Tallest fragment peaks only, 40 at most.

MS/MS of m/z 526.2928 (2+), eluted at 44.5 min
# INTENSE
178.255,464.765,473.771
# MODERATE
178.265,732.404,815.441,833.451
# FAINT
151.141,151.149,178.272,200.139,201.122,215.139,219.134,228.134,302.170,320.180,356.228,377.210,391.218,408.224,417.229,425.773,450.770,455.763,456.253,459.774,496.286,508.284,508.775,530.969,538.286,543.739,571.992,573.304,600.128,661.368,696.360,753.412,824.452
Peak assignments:
200.139 a2
201.122 y2-H2O
215.139 TL internal
219.134 y2
228.134 b2
302.170 y3-H2O
320.180 y3
356.228 b3
391.218 y4
408.224 b8-H2O 2+
417.229 b8 2+
464.765 b9-H2O 2+
473.771 b9 2+
496.286 b5-H2O
538.286 y5
661.368 b6
696.360 y7
732.404 b7
815.441 b8-H2O
824.452 y8
833.451 b8
Match: NLKGTFATLS
Assignment confidence: very strong
Modified residues: none; Matched intensity: 67%; Cleavages seen: 7 of 9; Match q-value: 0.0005; Organism: Homo sapiens; Precursor neutral mass: 1050.571 Da; Residues whose order the peaks leave open: N1-L2, G4-T5

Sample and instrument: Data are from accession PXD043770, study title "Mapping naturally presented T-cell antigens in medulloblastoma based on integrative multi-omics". Species sampled: Homo sapiens. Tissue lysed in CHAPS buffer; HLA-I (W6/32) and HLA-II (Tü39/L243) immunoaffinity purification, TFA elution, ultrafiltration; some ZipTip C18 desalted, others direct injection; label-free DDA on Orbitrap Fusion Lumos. The sample: material: brain tumor tissue; clinical group: medulloblastoma; extract: HLA class I immunoprecipitation (W6/32). Protease treatment was omitted before the peptides were measured. Acquisition: CID on Orbitrap Fusion Lumos.